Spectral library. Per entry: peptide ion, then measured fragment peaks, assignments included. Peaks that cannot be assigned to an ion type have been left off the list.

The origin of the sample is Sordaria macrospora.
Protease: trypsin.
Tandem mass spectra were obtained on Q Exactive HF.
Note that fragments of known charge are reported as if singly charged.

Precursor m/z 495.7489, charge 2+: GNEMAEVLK
72.082  279 (V immonium) | 84.045  158 (E-H2O immonium)
84.082  230 (K-NH3 immonium) | 86.097  999 (L/I immonium)
87.056  38 (N immonium) | 102.056  166 (E immonium)
104.053  82 (M immonium) | 129.103  578 (y1-H2O)
130.087  178 (y1-NH3) | 147.113  539 (y1)
155.046  339 (b2-NH3) | 172.072  553 (b2)
201.088  200 (int AE) | 260.197  324 (y2)
284.088  285 (b3-NH3) | 300.155  233 (int AEV)
301.116  185 (b3) | 332.129  94 (int EMA)
359.269  161 (y3) | 488.311  146 (y4)
559.346  767 (y5) | 690.390  314 (y6)
819.427  253 (y7)
Chance of being right: 0.99

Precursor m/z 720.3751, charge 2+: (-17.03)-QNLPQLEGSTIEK
129.102  76 (y1-H2O) | 130.086  60 (y1-NH3)
147.113  102 (y1) | 198.124  94 (int PQ-CO)
226.080  35 (b2) | 226.119  740 (int PQ)
243.135  12 (int LE) | 258.145  104 (y2-H2O)
276.156  131 (y2) | 311.171  73 (a3)
339.165  46 (b3) | 339.203  113 (int LPQ)
389.241  42 (y3) | 436.220  44 (b4)
453.248  59 (int NLPQ) | 468.245  141 (int PQLE)
490.289  43 (y4) | 502.763  14 (y9++)
525.266  10 (int PQLEG) | 542.288  27 (y10-H2O++)
564.280  68 (b5) | 577.317  26 (y5)
616.327  10 (y6-H2O) | 634.342  338 (y6)
677.366  45 (b6) | 745.375  78 (y7-H2O)
763.383  325 (y7) | 876.469  514 (y8)
986.518  57 (y9-H2O) | 987.506  79 (y9-NH3)
1004.526  95 (y9) | 1084.556  246 (y10-NH3)
1101.580  999 (y10) | 1214.655  22 (y11)
Chance of being right: 0.99

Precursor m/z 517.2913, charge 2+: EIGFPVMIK
72.082  72 (V immonium) | 84.045  51 (E-H2O immonium)
84.081  60 (K-NH3 immonium) | 86.097  460 (L/I immonium)
102.056  53 (a1) | 120.081  999 (F immonium)
129.103  74 (y1-H2O) | 130.086  61 (y1-NH3)
147.113  151 (y1) | 169.134  94 (int PV-CO)
177.102  274 (int GF-CO) | 197.129  511 (int PV)
205.098  27 (int GF) | 215.139  673 (a2)
225.123  137 (b2-H2O) | 243.134  59 (b2)
260.197  105 (y2) | 282.145  68 (b3-H2O)
302.152  34 (int GFP) | 328.169  357 (int PVM)
373.229  12 (y3-H2O) | 391.237  195 (y3)
401.220  107 (int GFPV) | 441.254  96 (int PVMI)
490.308  50 (y4) | 587.360  863 (y5)
734.424  25 (y6) | 791.456  243 (y7)
Chance of being right: 0.99

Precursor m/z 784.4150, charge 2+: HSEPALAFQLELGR
110.072  522 (H immonium) | 120.081  54 (F immonium)
169.097  24 (int PA) | 175.119  59 (y1)
197.104  55 (a2) | 207.088  54 (b2-H2O)
217.083  22 (int SE) | 225.099  455 (b2)
232.140  23 (y2) | 336.131  149 (b3-H2O)
345.225  73 (y3) | 347.172  33 (int AFQ)
354.141  244 (b3) | 474.267  34 (y4)
494.240  102 (a5) | 522.225  30 (b5)
587.355  33 (y5) | 617.304  35 (b6-H2O)
706.358  23 (b7) | 862.481  123 (y7)
933.519  188 (y8) | 1046.603  96 (y9)
1117.644  54 (y10) | 1197.668  19 (y11-NH3)
1214.691  999 (y11) | 1325.718  38 (y12-H2O)
1343.733  302 (y12) | 1430.764  298 (y13)
Chance of being right: 0.99